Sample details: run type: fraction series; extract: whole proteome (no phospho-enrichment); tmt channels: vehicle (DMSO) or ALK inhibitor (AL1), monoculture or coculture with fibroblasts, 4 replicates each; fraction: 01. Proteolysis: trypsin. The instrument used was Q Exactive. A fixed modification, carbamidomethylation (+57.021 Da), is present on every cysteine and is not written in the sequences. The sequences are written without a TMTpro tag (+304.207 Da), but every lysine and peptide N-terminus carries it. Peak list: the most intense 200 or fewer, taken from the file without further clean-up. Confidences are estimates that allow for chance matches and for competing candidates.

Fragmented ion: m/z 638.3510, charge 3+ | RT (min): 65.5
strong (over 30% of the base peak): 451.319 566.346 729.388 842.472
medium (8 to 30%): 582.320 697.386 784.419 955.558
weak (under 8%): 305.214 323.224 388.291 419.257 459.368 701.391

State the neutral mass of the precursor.
Neutral mass: 1912.031 Da; formula: (m/z − 1.00728) × 3.

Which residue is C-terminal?
Lysine, K.

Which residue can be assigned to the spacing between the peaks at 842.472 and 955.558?
They sit 113.086 apart, and that matches leucine or isoleucine (L/I) (residue mass 113.084).

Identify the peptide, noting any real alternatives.
1) NYFLLSSSMDK (0.99)

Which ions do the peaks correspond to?
b4: 842.472
b3: 729.388
y2: 566.346
y1: 451.319
b2: 582.320
y3: 697.386
b5: 955.558
y4: 784.419
b1: 419.257
a3: 701.391
intact tag: 305.214

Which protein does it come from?
WD repeat-containing protein 44 (WDR44, Q5JSH3), residues 618 to 628.

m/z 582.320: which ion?
Peak m/z 582.320 -> b2: the first 2 residues (NY), charge 1+.